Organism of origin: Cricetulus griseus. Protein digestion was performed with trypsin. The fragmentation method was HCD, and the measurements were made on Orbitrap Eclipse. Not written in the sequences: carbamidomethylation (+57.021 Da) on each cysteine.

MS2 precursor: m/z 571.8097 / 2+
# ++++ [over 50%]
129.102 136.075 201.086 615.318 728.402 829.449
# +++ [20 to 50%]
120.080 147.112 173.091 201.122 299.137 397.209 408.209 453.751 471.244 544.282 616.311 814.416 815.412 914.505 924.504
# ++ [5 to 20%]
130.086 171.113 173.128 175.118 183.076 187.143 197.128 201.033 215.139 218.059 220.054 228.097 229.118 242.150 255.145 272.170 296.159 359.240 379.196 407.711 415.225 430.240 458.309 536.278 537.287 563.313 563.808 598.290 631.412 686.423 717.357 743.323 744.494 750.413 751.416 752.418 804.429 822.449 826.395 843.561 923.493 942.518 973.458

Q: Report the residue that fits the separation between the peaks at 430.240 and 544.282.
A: Taking the difference yields 114.042, in agreement with asparagine (N), residue mass 114.043.

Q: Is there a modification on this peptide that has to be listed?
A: No reportable modification.

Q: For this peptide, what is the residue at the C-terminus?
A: Arginine, symbol R.

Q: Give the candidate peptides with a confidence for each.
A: EALTLANGTPR (0.99)

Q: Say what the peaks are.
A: 173.091 = a2+; 175.118 = y1+; 183.076 = b2-H2O+; 201.086 = b2+; 255.145 = y2-NH3+; 272.170 = y2+; 296.159 = b3-H2O+; 397.209 = b4-H2O+; 430.240 = y4+; 544.282 = y5+; 598.290 = y6-NH3+; 615.318 = y6+; 728.402 = y7+; 829.449 = y8+

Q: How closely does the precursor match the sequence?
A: From the calculated m/z, 571.8118, an error of -3.8 ppm follows.

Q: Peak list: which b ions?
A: b2.

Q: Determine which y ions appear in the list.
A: y1, y2, y4, y5, y6, y7 and y8.